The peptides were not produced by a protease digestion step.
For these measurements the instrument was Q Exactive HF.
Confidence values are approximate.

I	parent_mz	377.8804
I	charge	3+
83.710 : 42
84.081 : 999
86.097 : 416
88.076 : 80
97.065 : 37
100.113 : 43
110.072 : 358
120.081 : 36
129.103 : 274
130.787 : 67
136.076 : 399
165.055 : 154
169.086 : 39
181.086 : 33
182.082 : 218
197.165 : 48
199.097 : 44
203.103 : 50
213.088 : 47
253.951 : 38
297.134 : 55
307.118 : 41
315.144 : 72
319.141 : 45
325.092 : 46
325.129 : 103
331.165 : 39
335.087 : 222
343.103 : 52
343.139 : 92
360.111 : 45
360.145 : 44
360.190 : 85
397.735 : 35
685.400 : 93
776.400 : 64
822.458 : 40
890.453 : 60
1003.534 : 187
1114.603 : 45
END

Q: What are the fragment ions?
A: 84.081 = Imm-K-NH3 | 86.097 = Imm-L/I | 110.072 = Imm-H | 136.076 = Imm-Y | 182.082 = y1 | 319.141 = y2 | 776.400 = y6 | 890.453 = y7 | 1003.534 = y8

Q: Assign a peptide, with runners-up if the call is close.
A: KLNVRTTHY, probability 99%